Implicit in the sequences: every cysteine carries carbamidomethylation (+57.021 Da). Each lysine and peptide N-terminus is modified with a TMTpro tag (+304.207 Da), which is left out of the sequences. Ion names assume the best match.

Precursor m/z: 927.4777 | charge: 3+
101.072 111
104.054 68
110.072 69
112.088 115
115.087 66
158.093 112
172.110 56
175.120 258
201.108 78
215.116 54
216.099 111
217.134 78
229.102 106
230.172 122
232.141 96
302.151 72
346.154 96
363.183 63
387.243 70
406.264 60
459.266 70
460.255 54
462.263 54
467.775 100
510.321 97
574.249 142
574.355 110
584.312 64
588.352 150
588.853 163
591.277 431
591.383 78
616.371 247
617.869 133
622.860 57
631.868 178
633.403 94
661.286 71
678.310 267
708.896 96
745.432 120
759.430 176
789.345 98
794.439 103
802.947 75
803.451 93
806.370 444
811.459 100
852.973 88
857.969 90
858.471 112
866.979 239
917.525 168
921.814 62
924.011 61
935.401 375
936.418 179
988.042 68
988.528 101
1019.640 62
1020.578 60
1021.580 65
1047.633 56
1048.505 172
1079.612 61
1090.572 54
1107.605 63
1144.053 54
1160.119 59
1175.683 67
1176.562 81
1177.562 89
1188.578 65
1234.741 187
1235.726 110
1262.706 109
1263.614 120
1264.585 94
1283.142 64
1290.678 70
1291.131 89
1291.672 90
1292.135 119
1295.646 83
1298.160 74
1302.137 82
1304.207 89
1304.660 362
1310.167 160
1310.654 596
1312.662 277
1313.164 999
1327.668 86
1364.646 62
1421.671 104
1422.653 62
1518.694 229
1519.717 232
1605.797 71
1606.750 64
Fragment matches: 175.12 y1+ | 232.14 y2+ | 363.18 y3+ | 591.28 y5+ | 678.31 y6+ | 806.37 y7+ | 935.40 y8+ | 1048.51 y9+ | 1176.56 y10+ | 1263.61 y11+ | 1364.65 y12+ | 1421.67 y13+ | 1518.69 y14+ | 406.26 b1+ | 633.40 b3+ | 467.78 b6++ | 1047.63 b7+ | 1175.68 b8+ | 588.35 b8++ | 1262.71 b9+ | 631.87 b9++ | 708.90 b11++ | 759.43 b12++ | 802.95 b13++ | 866.98 b14++ | 988.04 b16++ | 158.09 y1-NH3+ | 215.12 y2-NH3+ | 346.15 y3-NH3+ | 574.25 y5-NH3+ | 661.29 y6-NH3+ | 789.35 y7-NH3+ | 1144.05 y21-NH3++ | 616.37 b3-NH3+ | 917.53 b6-NH3+ | 459.27 b6-NH3++ | 622.86 b9-H2O++ | 794.44 b13-NH3++ | 857.97 b14-H2O++ | 858.47 b14-NH3++ | 1019.64 a7+ | 921.81 precursor-NH3+++ | 201.11 int. PM-CO | 216.10 int. QS | 229.10 int. PM | 302.15 int. PFG | 101.07 imm. Q | 104.05 imm. M | 112.09 imm. R-NH3 | 588.85 b8++ 13C | 803.45 b13++ 13C | 1177.56 y10+ 13C
Peptide call: TARPFGIQSPGTSQIEQSPMMGR, confident
Mods: only the fixed ones
Elemental formula: C112[13C]7H195N33[15N]2O37S2
Monoisotopic mass: 2779.4070 Da
Mass error: +1.5 ppm
Protein: Synaptopodin (Synpo, Q8CC35)
Residues: 471-493
Observed mass: 2779.411 Da
Stretches of unproven order: A2-R3, P4-G6, P19-M20

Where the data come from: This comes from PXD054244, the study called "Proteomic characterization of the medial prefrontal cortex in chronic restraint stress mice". Organism: Mus musculus. Cleavage enzyme: trypsin. For these measurements the instrument was Orbitrap Fusion Lumos.